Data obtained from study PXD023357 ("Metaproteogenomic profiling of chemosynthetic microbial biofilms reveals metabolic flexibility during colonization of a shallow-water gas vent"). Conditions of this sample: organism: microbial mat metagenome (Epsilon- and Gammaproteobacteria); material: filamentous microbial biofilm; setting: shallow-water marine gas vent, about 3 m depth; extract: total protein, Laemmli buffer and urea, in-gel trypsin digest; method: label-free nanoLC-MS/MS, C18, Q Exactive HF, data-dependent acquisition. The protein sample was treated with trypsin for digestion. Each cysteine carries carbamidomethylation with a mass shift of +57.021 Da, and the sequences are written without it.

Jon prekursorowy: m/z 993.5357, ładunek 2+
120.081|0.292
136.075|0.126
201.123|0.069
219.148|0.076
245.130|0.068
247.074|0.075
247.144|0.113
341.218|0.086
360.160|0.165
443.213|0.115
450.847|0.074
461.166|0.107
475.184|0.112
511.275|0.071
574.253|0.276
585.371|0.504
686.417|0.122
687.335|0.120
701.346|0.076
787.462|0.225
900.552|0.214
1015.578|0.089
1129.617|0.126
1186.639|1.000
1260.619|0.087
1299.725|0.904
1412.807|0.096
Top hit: VDIDMIIGNDITTPISIR
Match probability: 0.99
Other possibilities: -
Elemental formula: C86H148N22O29S
Theoretical neutral mass: 1985.0503 Da
Share of listed intensity explained: 79%
Order not shown by the fragments: V1-D4, P14-R18
Fragment assignments: 585.371: y5; 686.417: y6; 787.462: y7; 900.552: y8; 1015.578: y9; 1129.617: y10; 1186.639: y11; 1299.725: y12; 1412.807: y13; 443.213: b4; 574.253: b5; 687.335: b6; 201.123: internal IS; 245.130: internal MI; 247.074: internal DM; 360.160: internal IDM; 475.184: internal DIDM